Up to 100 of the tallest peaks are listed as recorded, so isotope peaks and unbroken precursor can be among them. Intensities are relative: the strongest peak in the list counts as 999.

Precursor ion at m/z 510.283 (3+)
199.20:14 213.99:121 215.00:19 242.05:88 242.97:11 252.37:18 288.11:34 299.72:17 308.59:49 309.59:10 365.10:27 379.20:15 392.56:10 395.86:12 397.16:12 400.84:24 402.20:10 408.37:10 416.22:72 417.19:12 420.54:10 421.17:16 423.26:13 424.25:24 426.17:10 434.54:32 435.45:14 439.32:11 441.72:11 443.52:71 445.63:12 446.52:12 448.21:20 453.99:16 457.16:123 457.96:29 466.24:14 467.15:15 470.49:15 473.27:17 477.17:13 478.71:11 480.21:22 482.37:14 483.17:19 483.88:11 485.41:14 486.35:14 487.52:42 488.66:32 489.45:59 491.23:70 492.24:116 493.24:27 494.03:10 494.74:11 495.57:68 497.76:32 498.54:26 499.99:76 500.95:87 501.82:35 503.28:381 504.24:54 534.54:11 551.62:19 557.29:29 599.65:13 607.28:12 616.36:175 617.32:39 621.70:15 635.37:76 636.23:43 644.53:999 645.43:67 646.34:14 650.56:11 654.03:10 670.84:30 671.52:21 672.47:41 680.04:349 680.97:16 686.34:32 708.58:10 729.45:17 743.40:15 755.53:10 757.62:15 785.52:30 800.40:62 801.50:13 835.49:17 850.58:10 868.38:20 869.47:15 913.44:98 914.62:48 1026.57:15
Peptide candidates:
- [+57.0215]-LAGEKDELLSQIR, likely
Explained peaks:
213.99,a2
242.05,b2
288.11,y2
400.84,b7 2+
416.22,y3
417.19,y3 13C
457.16,b8 2+
503.28,y4
504.24,y4 13C
557.29,b10 2+
616.36,y5
617.32,y5 13C
635.37,y11-H2O 2+
644.53,y11 2+
680.04,y12 2+
800.40,b7
801.50,b7 13C
913.44,b8
914.62,b8 13C

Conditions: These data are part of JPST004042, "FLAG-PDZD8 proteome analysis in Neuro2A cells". The sample was taken from Mus musculus. Sample conditions: strain: Neuro2A; material: cells; extract: anti-FLAG immunoprecipitate, SDS-PAGE separated. Protease: trypsin. Acquired on LTQ Orbitrap. MS2 resolution: low (0.5 m/z tolerance).